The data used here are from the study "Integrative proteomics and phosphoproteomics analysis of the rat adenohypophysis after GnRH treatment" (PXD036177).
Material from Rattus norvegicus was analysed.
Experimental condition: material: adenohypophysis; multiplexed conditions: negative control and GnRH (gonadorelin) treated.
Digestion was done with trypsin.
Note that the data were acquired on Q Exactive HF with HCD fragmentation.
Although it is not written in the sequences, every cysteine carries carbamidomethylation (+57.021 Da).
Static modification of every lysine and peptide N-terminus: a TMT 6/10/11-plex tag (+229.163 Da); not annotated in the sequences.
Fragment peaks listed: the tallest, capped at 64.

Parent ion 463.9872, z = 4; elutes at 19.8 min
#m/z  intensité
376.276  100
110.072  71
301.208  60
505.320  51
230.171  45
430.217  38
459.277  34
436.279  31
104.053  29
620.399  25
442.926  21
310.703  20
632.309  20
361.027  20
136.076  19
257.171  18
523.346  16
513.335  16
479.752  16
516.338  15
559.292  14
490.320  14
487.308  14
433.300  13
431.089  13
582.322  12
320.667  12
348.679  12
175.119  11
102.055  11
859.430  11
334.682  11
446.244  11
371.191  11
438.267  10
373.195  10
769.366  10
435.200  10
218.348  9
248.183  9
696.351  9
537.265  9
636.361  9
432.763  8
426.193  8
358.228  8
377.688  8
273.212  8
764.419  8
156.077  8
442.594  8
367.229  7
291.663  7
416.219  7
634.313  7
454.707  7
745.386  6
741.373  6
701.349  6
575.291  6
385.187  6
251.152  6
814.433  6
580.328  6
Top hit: HSQYNVDGSMEK (high, 99%)
Mods: only the fixed ones; Elemental formula: C73[13C]8H127N19[15N]2O26S; Explained intensity: 44%; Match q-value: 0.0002; Protein: Serine/threonine-protein phosphatase PGAM5, mitochondrial (Pgam5, Q562B5); Precursor neutral mass: 1851.920 Da
Annotated peaks:
m/z 102.055: immonium E
m/z 104.053: immonium M
m/z 110.072: immonium H
m/z 136.076: immonium Y
m/z 230.171: tag ion
m/z 291.663: b3++
m/z 367.229: b1
m/z 373.195: b4++
m/z 376.276: y1
m/z 430.217: b5++
m/z 479.752: b6++
m/z 487.308: y2-H2O
m/z 505.320: y2
m/z 537.265: b7++
m/z 582.322: b3
m/z 636.361: y3
m/z 745.386: b4
m/z 859.430: b5